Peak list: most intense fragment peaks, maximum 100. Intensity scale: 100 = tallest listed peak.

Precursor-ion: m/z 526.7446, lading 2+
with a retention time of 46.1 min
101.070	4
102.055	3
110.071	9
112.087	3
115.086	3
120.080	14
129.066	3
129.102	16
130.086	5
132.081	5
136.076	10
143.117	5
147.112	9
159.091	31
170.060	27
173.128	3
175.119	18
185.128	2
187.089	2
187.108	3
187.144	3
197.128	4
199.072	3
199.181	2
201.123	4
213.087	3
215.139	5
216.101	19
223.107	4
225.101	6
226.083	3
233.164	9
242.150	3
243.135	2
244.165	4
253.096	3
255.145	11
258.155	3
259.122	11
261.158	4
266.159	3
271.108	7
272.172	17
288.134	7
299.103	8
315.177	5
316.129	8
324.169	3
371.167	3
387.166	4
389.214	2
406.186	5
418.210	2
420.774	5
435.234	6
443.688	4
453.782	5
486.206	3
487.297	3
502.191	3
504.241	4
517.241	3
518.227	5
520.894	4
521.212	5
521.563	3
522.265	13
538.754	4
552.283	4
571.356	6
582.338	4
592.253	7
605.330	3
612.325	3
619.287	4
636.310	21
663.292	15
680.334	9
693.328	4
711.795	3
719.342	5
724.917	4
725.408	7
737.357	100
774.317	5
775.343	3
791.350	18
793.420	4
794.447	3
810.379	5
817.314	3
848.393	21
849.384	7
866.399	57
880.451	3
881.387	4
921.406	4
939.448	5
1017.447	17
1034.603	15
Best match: WETNSYPR (confidence 99%)
Modifications: none
Monoisotopic mass: 1051.4723 Da
Precursor mass error: +2.2 ppm
Protein: GP-PDE domain-containing protein (g.30802, A0A1B6ETP9)
Protein positions: 126-133
Annotated peaks: 175.119 y1, 272.172 y2, 435.234 y3, 522.265 y4, 636.310 y5, 737.357 y6, 866.399 y7, 316.129 b2, 255.145 y2-NH3, 418.210 y3-NH3, 619.287 y5-NH3, 719.342 y6-H2O, 848.393 y7-H2O, 288.134 a2, 518.227 precursor-NH3²⁺, 102.055 E immonium, 112.087 R-NH3 immonium, 136.076 Y immonium, 159.091 W immonium

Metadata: Sample details: organism: Cuerna striata; material: spermatostyles (pooled from several males); extract: SDS-PAGE gel slice, in-gel tryptic digest; fraction: gel slice 2. Proteolytic enzyme: trypsin. Acquired on Orbitrap Fusion Lumos.